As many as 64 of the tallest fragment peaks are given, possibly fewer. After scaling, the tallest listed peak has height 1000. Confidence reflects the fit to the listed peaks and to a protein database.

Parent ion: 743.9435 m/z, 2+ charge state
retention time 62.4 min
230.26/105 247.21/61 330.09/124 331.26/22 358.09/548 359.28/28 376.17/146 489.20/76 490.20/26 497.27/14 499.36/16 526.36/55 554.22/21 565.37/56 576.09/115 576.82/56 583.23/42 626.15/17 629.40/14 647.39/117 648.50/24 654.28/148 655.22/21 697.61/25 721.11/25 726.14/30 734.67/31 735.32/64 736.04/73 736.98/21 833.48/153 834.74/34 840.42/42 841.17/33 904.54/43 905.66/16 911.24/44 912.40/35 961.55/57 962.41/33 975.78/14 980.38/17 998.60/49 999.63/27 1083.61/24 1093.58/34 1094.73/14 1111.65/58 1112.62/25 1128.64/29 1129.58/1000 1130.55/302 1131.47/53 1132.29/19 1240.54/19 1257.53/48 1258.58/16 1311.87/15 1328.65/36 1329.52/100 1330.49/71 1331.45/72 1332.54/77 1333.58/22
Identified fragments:
y1 +K(tmt): 376.17
y2 +I: 489.20
y3 +S: 576.09
y4 +A: 647.39
y5 +W: 833.48
y6 +A: 904.54
y7 +G: 961.55
y9 +PA: 1129.58
b1 +(tmt)-Q: 358.09
b3 +PA: 526.36
b4 +G: 583.23
b5 +A: 654.28
b6 +W: 840.42
b8 +AS: 998.60
b9-H2O: 1093.58
a1: 330.09
a9: 1083.61
y2 isotope: 490.20
y4 isotope: 648.50
b5 isotope: 655.22
y6 isotope: 905.66
y7 isotope: 962.41
b8 isotope: 999.63
y9 isotope: 1130.55
Peptide matches:
1. (tmt)-QPAGAWASIK(tmt) (confidence 99%)
Mods: a TMT 6/10/11-plex tag on the N-terminus and a TMT 6/10/11-plex tag on K10
Calculated mass: 1485.8709 Da
Precursor error: +1.0 ppm
Explained intensity: 68%
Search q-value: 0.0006
Taxon: Mus musculus
Neutral mass: 1485.872 Da
Stretches of unproven order: P2-A3

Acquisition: The study covers Homo sapiens and Mus musculus. Urea lysis, reduction/alkylation, methanol-chloroform precipitation, LysC/trypsin digestion, TMT10-plex labelling, basic-pH reversed-phase fractionation (12 fractions), nanoLC C18 with SPS-MS3 on an Orbitrap Fusion. The sample: material: hippocampus; tmt channels: Ubqln2 knockout and wild type littermates mixed; method: TMT10-plex SPS-MS3, Orbitrap Fusion; fraction: 2. Cleavage enzyme: trypsin. How were the ions fragmented? By CID. Low-resolution MS/MS; allow 0.5 m/z on fragment masses.